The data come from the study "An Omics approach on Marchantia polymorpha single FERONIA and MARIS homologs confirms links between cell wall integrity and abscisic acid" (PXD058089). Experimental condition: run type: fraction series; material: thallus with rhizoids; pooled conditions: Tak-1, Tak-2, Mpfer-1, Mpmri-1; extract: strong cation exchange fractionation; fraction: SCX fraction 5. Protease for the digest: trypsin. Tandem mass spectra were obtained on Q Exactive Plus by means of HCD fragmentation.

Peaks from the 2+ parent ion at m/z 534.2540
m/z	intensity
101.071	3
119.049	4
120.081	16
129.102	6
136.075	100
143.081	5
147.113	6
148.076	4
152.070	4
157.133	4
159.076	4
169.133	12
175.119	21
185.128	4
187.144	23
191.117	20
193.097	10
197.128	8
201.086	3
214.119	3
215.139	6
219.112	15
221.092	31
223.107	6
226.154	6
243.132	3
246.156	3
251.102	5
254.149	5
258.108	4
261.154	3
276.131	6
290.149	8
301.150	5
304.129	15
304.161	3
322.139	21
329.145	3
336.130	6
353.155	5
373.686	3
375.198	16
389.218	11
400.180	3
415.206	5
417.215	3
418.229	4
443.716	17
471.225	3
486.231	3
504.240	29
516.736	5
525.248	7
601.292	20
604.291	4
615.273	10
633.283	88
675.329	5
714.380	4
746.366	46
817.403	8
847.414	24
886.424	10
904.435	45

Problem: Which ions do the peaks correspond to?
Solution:
ion	m/z
imm Y	136.075
y(5)	633.283
y(6)	746.366
y(8)	904.435
b(2)	221.092
y(4)	504.240
y(7)	847.414
int(TI-CO)	187.144
b(3)	322.139
y(1)	175.119
y(8)-H2O²⁺	443.716
y(3)	375.198
b(3)-H2O	304.129
a(2)	193.097
y(5)-H2O	615.273
y(8)-H2O	886.424
int(TI-H2O)	197.128
prec-H2O²⁺	525.248
int(TI)	215.139
y(7)-H2O²⁺	415.206
int(GT)	159.076
y(2)	304.161
y(6)²⁺	373.686
int(EA)	201.086
b(4)-H2O	417.215
int(IE)	243.132
y(4)-H2O	486.231

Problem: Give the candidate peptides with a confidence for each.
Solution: YGTIEEAER
ID confidence: 99%